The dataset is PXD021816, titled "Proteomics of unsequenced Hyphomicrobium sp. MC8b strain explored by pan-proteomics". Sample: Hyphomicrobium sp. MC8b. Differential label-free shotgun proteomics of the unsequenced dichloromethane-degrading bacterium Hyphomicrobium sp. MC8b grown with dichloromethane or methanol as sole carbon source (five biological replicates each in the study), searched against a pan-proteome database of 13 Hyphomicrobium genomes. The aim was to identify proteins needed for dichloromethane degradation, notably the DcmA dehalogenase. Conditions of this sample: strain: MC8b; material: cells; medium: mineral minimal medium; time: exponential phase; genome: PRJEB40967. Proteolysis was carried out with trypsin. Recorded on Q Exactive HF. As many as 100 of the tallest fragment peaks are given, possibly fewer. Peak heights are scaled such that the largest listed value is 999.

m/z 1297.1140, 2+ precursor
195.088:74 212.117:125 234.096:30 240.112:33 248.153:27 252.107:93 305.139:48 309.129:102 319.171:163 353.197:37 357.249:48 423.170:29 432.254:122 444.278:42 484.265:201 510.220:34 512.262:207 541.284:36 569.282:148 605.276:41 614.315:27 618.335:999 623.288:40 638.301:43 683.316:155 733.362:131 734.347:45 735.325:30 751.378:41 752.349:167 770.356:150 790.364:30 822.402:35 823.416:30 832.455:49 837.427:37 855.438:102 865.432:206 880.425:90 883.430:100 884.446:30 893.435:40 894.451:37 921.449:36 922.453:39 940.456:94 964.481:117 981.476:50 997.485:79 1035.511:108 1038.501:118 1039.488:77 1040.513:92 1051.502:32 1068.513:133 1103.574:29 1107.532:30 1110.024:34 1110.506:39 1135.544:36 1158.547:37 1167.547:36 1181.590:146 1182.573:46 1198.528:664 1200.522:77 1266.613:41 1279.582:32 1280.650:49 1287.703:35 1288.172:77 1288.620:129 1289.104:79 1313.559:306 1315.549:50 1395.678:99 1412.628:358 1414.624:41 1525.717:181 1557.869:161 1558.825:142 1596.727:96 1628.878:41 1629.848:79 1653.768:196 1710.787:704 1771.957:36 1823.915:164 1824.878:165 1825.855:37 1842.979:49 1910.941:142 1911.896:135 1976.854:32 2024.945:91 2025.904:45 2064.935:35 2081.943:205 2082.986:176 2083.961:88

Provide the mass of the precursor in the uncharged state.
2592.213 Da = 2 × (m/z − 1.00728).

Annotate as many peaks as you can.
319.171 [y3], 432.254 [y4], 618.335 [y5], 733.362 [y6], 880.425 [y7], 981.476 [y8], 1038.501 [y9], 1198.528 [y10], 1313.559 [y11], 1412.628 [y12], 1525.717 [y13], 1596.727 [y14], 1653.768 [y15], 1710.787 [y16], 2024.945 [y19], 2081.943 [y20], 1110.024 [y21^2], 512.262 [b5], 569.282 [b6], 683.316 [b7], 770.356 [b8], 883.430 [b9], 940.456 [b10], 997.485 [b11], 1068.513 [b12], 1181.590 [b13], 1280.650 [b14], 1395.678 [b15], 790.364 [y14-NH3^2], 2064.935 [y20-NH3], 1158.547 [y23-NH3^2], 752.349 [b8-H2O], 865.432 [b9-H2O], 922.453 [b10-H2O], 1051.502 [b12-NH3], 484.265 [a5], 541.284 [a6], 1288.620 [prec-NH3^2], 195.088 [int GH], 252.107 [int GGH], 309.129 [int HGN]

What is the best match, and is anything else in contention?
FIGGHGNSIGGAIVDC[Carbamidomethyl]GTFDWLGSR (99%)